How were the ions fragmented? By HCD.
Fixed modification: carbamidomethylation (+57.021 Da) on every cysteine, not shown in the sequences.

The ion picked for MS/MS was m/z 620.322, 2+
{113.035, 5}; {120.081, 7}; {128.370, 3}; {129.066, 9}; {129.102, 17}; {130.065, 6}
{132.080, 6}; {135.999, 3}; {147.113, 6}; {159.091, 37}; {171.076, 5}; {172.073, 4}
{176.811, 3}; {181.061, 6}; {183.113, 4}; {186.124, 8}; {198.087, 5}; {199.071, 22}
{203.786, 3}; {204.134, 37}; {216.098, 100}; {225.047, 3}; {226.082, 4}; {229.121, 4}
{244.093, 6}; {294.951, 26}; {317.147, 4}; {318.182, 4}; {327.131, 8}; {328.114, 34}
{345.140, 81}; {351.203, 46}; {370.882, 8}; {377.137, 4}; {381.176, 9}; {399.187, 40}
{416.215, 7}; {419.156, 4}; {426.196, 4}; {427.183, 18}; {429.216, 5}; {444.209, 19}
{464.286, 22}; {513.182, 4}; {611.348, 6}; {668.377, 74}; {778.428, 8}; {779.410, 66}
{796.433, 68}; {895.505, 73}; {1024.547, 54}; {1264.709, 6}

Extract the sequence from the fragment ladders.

A precursor at m/z 620.322 with charge 2+ means a neutral mass of 1238.629 Da.

y ladder from the C-terminus, baseline water + proton = 19.018:
y1 147.113: +128.095 = K
y2 204.134: +57.021 = G
y3 351.203: +147.069 = F
y4 464.286: +113.083 = L/I
y6 668.377: +204.091 = a gap (could be F + G, in either order)
y7 796.433: +128.056 = Q
y8 895.505: +99.072 = V
y9 1024.547: +129.042 = E
From the last y ion to the intact peptide (MH+): 215.09 = a gap (could be N + T, or Q + S, in either order)

b ladder from the N-terminus, baseline proton = 1.007:
b2 216.098: +215.091 = a gap (could be N + T, or Q + S, in either order)
b3 345.140: +129.042 = E
b4 444.209: +99.069 = V

Result: <gap 215.091>EVQ<gap 204.091>LFGK, incomplete where a mass is shown. L is written for L/I.

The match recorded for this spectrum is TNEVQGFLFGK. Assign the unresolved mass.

The gap of 215.091 is TN, calculated 215.091.
The gap of 204.091 is GF, calculated 204.090.
Its calculated mass is 1238.630 Da, and the precursor gives 1238.629.

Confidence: secure, 99%
Peak identities:
| m/z | ion |
|---|---|
| 120.081 | immonium F |
| 129.102 | y1-H2O |
| 147.113 | y1 |
| 186.124 | y2-H2O |
| 198.087 | b2-H2O |
| 199.071 | b2-NH3 |
| 204.134 | y2 |
| 216.098 | b2 |
| 226.082 | int(NE-H2O) |
| 244.093 | int(NE) |
| 317.147 | a3 |
| 318.182 | int(GFL) |
| 327.131 | b3-H2O |
| 328.114 | b3-NH3 |
| 345.140 | b3 |
| 351.203 | y3 |
| 416.215 | a4 |
| 426.196 | b4-H2O |
| 427.183 | b4-NH3 |
| 444.209 | b4 |
| 464.286 | y4 |
| 668.377 | y6 |
| 779.410 | y7-NH3 |
| 796.433 | y7 |
| 895.505 | y8 |
| 1024.547 | y9 |